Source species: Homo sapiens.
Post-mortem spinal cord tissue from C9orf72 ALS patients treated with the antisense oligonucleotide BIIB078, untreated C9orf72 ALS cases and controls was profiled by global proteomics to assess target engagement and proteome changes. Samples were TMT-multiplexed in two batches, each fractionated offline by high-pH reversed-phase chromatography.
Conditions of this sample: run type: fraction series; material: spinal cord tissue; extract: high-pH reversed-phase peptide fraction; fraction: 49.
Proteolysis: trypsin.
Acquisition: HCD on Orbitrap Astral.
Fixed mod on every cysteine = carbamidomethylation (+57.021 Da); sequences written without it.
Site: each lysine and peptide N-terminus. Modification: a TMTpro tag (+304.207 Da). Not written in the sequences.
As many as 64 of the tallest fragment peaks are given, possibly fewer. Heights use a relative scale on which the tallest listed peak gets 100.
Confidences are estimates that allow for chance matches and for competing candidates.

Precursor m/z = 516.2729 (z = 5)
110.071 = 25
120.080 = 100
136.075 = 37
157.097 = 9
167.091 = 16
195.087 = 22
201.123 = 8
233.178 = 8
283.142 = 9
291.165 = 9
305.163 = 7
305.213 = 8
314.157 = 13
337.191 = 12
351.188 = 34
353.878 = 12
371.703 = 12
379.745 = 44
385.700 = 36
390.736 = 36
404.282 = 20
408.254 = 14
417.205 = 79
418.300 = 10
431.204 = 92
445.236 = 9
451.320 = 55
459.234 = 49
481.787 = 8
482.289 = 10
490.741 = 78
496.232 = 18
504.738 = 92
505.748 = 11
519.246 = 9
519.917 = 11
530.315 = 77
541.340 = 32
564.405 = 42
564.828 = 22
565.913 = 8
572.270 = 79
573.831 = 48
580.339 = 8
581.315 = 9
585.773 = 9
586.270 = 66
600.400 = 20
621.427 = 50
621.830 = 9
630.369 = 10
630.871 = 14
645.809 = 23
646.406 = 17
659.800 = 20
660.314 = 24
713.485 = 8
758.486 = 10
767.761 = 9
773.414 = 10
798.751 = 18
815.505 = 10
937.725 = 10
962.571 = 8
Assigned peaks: 451.320 (y1+ +K); 564.405 (y2+ +L); 621.427 (y3+ +G); 758.486 (y4+ +H); 379.745 (y4++); 815.505 (y5+ +G); 408.254 (y5++); 962.571 (y6+ +F); 481.787 (y6++); 530.315 (y7++ +P); 353.878 (y7+++); 573.831 (y8++ +S); 630.369 (y9++ +I); 404.282 (b1+ +V); 541.340 (b2+ +H); 351.188 (b3++ +C); 431.204 (b4++ +C); 504.738 (b5++ +F); 586.270 (b6++ +Y); 659.800 (b7++ +F); 564.828 (y8-H2O++); 167.091 (internal GH-CO); 195.087 (internal GH); 201.123 (internal IS); 496.232 (internal PFGHG); 110.071 (Imm-H); 120.080 (Imm-F); 136.075 (Imm-Y); 305.213 (whole tag); 482.289 (y6++ iso1); 630.871 (y9++ iso1)
Peptide call: VHCCFYFISPFGHGLK
Probability correct: 99%
Formula: C109[13C]14H179N25[15N]4O27S2
Theoretical neutral mass: 2576.3318 Da
Error: -1.4 ppm
Cleavages seen: 15 of 15
Order taken from the database: none